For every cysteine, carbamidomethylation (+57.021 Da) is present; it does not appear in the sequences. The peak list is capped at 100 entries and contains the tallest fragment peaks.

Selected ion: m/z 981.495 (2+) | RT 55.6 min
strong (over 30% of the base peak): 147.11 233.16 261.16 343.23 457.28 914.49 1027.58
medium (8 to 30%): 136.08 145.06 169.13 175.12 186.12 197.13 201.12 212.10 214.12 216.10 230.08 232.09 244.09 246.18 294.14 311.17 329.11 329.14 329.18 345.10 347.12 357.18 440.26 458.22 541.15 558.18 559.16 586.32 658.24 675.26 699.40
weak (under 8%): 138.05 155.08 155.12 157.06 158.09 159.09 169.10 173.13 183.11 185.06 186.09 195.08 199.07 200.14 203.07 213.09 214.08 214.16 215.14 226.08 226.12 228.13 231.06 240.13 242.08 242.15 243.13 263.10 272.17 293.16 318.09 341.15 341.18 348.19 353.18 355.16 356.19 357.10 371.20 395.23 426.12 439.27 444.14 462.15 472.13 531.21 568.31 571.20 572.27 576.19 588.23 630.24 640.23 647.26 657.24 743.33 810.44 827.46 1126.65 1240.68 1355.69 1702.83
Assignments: {"147.11": "y1 +K", "246.18": "y2 +V", "343.23": "y3 +P", "457.28": "y4 +N", "586.32": "y5 +E", "699.40": "y6 +I", "827.46": "y7 +Q", "914.49": "y8 +S", "1027.58": "y9 +I", "1126.65": "y10 +V", "1240.68": "y11 +N", "261.16": "b2 +FL", "348.19": "b3 +S", "439.27": "y4-H2O", "568.31": "y5-H2O", "810.44": "y7-NH3", "233.16": "a2", "145.06": "internal SG", "169.13": "internal PV-CO", "173.13": "internal LS-CO", "183.11": "internal LS-H2O", "185.06": "internal SD-H2O", "186.12": "internal NV-CO", "197.13": "internal PV", "201.12": "internal LS", "203.07": "internal SD", "212.10": "internal NP", "214.08": "internal SGS-H2O", "214.12": "internal NV", "214.16": "internal QI-CO", "215.14": "internal IE-CO", "216.10": "internal SQ", "226.08": "internal EN-H2O", "230.08": "internal DN", "231.06": "internal DD", "232.09": "internal SGS", "242.15": "internal QI", "243.13": "internal IE", "244.09": "internal EN", "311.17": "internal NPV", "318.09": "internal SDD", "329.14": "internal DNV", "329.18": "internal ISQ", "341.15": "internal ENP", "345.10": "internal DDN", "347.12": "internal SGSD", "357.18": "internal IEN", "458.22": "internal SQIE"}
Suggested sequence: FLSGSDDNVISQIENPVK
Certainty: very high
Modifications: none | Elemental formula: C85H136N22O31 | Intensity explained: 70% | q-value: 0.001 | Observed mass: 1960.975 Da | Termini: one end was not made by the enzyme

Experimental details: Digested with trypsin. Peptide fragmentation: HCD.